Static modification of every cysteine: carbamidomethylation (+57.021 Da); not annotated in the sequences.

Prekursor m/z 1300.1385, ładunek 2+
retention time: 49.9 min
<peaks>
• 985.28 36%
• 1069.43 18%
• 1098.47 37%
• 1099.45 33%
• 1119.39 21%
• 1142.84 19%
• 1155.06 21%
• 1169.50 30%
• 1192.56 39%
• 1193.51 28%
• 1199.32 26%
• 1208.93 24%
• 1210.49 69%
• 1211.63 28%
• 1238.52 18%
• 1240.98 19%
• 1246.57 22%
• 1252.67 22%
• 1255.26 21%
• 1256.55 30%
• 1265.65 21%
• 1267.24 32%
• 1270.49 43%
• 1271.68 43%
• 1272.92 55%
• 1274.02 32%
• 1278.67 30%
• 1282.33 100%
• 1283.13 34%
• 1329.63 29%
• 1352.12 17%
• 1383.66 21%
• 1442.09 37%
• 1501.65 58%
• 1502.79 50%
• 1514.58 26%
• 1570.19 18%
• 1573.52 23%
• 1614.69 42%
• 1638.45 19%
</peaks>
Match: LDNLQQEIDFLTALYQAELSQM(+15.99)
Reliability: more likely than not, 65%
Runners-up: something unlisted - less likely, 35%
Measured neutral mass: 2598.262 Da
Labelled peaks:
985.28	y8
1098.47	y9
1169.50	y10
1270.49	y11
1383.66	y12
1069.43	b9
1329.63	b11
1501.65	b13
1614.69	b14
1271.68	y11 iso1
1502.79	b13 iso1

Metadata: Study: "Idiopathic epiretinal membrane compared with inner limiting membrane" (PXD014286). Species sampled: Homo sapiens. The sample: material: epiretinal membrane; clinical group: idiopathic epiretinal membrane. For digestion, trypsin was used. Acquisition: CID on Orbitrap Fusion. MS2 resolution: low (0.5 m/z tolerance).